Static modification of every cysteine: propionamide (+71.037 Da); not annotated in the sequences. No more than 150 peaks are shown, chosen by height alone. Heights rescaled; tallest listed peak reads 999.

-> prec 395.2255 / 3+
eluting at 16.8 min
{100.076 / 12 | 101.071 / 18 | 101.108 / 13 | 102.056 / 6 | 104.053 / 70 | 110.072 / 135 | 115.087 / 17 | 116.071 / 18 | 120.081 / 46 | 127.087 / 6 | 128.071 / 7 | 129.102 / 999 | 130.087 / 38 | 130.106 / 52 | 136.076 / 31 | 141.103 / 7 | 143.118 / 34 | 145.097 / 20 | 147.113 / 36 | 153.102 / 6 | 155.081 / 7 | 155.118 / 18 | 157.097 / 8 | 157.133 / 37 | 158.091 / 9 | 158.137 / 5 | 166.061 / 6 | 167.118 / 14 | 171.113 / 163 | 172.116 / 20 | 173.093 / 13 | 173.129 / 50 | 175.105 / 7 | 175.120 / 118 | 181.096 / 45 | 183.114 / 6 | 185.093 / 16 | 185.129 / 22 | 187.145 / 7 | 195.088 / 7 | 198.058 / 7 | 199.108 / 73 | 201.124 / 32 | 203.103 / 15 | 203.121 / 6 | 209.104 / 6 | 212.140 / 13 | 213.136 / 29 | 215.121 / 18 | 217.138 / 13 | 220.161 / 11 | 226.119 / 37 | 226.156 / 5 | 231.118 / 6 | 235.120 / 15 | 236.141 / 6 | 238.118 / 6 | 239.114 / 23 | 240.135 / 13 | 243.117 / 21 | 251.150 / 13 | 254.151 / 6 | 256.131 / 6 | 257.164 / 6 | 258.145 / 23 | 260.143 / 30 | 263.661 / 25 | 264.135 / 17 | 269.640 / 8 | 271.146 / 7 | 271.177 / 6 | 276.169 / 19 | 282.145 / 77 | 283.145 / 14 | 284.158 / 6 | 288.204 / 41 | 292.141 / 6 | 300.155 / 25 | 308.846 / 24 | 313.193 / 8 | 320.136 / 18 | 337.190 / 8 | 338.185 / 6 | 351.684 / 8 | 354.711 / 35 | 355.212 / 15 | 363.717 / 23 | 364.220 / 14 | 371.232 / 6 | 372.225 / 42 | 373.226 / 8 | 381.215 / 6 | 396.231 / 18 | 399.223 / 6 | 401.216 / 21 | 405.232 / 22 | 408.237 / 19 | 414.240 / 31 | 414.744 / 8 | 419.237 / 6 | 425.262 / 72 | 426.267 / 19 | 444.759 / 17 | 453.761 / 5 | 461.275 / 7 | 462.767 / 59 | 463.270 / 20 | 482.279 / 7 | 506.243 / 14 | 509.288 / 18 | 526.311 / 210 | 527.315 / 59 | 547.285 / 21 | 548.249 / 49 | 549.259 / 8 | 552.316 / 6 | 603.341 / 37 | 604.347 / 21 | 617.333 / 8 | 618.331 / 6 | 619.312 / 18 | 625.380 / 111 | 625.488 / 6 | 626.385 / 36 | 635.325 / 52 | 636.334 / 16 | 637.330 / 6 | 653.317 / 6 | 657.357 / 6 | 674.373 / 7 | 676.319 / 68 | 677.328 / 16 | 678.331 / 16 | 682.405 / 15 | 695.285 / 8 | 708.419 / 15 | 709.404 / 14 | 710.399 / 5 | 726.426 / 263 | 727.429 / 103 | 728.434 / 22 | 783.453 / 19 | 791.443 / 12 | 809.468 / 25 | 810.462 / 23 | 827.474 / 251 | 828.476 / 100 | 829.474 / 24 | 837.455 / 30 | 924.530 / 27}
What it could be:
1. MKPTTVTHLR - 99%
Calculated monoisotopic mass: 1182.6543 Da | Explained intensity: 44% | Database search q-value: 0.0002 | Measured neutral mass: 1182.655 Da | Order not fixed by the main ion series: M1-K2
Peak annotations: y1+ +R 175.120, y2+ +L 288.204, y3+ +H 425.262, y3++ 213.136, y4+ +T 526.311, y4++ 263.661, y5+ +V 625.380, y5++ 313.193, y6+ +T 726.426, y6++ 363.717, y7+ +T 827.474, y7++ 414.240, y8+ +P 924.530, y8++ 462.767, y8+++ 308.846, b2+ +MK 260.143, y1-NH3+ 158.091, y2-NH3+ 271.177, y3-NH3+ 408.237, y4-NH3+ 509.288, y6-H2O+ 708.419, y6-NH3+ 709.404, y6-H2O++ 354.711, y7-H2O+ 809.468, y7-H2O++ 405.232, y8-H2O++ 453.761, b2-NH3+ 243.117, b5-H2O++ 271.146, PTT-H2O internal 282.145, PTT internal 300.155, VTH internal 338.185, PTTV internal 399.223, PTTVTH internal 637.330, imm. K 101.108, imm. M 104.053, imm. H 110.072, y6-H2O++ M+1 355.212, y6++ M+1 364.220, y7++ M+1 414.744, y3+ M+1 426.267, y8++ M+1 463.270, y4+ M+1 527.315, y5+ M+1 626.385, y6+ M+1 727.429, y6+ M+2 728.434, y7+ M+1 828.476, y7+ M+2 829.474

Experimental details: The digesting enzyme was trypsin. The instrument in this experiment was Q Exactive.